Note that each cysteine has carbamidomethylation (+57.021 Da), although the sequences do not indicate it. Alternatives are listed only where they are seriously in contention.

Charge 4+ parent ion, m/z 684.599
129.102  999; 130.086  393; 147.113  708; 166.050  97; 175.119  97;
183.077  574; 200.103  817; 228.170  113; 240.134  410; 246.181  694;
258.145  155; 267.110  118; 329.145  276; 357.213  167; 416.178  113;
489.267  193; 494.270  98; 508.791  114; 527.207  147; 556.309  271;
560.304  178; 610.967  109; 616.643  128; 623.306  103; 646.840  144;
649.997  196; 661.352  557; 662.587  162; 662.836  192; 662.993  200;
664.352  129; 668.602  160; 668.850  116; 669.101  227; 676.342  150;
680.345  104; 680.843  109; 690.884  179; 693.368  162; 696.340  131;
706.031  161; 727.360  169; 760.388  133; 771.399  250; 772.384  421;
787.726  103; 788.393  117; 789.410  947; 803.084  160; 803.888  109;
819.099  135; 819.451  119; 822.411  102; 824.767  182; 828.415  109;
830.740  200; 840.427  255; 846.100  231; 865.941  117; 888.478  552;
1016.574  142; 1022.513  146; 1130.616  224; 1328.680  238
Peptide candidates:
1. AQEKVHEM(ox)EKEHLNKVQTANEVK | secure, 99%
Modifications: oxidation on M8
Monoisotopic mass: 2734.3708 Da
Share of listed intensity explained: 78%
Source protein: Kinesin-1 heavy chain (KIF5B, P33176)
Residues: 676-698
Organism: Homo sapiens
Observed mass: 2734.367 Da
Fragment ions: 147.113 -> y_1; 246.181 -> y_2; 489.267 -> y_4; 560.304 -> y_5; 661.352 -> y_6; 789.410 -> y_7; 888.478 -> y_8; 1016.574 -> y_9; 508.791 -> y_9^2+; 1130.616 -> y_10; 690.884 -> y_12^2+; 819.451 -> y_14^2+; 727.360 -> y_18^3+; 760.388 -> y_19^3+; 803.084 -> y_20^3+; 846.100 -> y_21^3+; 200.103 -> b_2; 329.145 -> b_3; 556.309 -> b_5; 693.368 -> b_6; 822.411 -> b_7; 616.643 -> b_15^3+; 787.726 -> b_20^3+; 830.740 -> b_21^3+; 129.102 -> y_1-18; 130.086 -> y_1-17; 228.170 -> y_2-18; 357.213 -> y_3-18; 771.399 -> y_7-18; 772.384 -> y_7-17; 183.077 -> b_2-17; 676.342 -> b_6-17; 668.602 -> precursor-64^4+; 680.345 -> precursor-17^4+; 240.134 -> internal EK-18; 258.145 -> internal EK; 267.110 -> internal HE; 416.178 -> internal TANE; 494.270 -> internal EKVH; 668.850 -> precursor-64^4+ M+1; 669.101 -> precursor-64^4+ M+2

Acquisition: The sample derives from Homo sapiens. Sample details: clinical group: histologically normal; time: adult; material: natural killer cells; extract: basic reversed-phase peptide fractionation; method: basic reversed-phase fractionation, LTQ Orbitrap Elite; fraction: 17. The enzyme used for digestion was trypsin. Fragmentation type: HCD.